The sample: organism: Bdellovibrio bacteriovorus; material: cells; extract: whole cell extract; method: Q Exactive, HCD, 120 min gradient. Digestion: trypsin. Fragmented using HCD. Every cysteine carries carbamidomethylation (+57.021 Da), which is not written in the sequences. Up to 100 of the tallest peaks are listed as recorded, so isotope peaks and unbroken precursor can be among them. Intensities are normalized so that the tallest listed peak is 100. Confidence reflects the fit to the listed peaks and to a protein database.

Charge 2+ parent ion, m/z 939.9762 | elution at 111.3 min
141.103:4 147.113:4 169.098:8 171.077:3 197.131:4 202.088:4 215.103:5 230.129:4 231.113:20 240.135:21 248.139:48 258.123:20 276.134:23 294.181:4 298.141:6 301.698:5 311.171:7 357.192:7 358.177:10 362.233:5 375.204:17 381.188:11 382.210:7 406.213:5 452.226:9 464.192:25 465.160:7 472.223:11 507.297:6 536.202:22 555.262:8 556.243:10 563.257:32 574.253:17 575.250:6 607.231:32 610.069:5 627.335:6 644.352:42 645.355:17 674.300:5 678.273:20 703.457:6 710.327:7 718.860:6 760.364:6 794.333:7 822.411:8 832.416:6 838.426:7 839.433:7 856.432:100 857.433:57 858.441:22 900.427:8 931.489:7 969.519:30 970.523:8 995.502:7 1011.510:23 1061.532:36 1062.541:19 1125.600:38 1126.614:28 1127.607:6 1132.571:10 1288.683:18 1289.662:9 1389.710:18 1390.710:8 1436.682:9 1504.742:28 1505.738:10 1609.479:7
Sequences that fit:
1. QFVDTYGVIPDHNVFK (high)
Modifications: none
Chemical formula: C88H127N21O25
Precursor error: +3.5 ppm
Matched intensity: 60%
Cleavages seen: 11 of 15
Residues the ladder does not order: Q1-F2, G7-V8, P10-D11, N13-V14
Peak labels:
ion	m/z
y1	147.113
internal-VD	215.103
a2	248.139
b2-H2O	258.123
b2	276.134
y2	294.181
b3-H2O	357.192
b3-NH3	358.177
b3	375.204
internal-PDHN	464.192
b4-H2O	472.223
y4	507.297
internal-PDHNV	563.257
b5-NH3	574.253
y5-NH3	627.335
y5	644.352
y5 isotope	645.355
internal-PDHNVF	710.327
b7-NH3	794.333
y7-H2O	838.426
y7-H2O isotope	839.433
y7	856.432
y7 isotope	857.433
y7 2nd isotope	858.441
y8	969.519
y8 isotope	970.523
y10	1125.600
y11	1288.683
y12	1389.710
y12 isotope	1390.710
y13	1504.742
y13 isotope	1505.738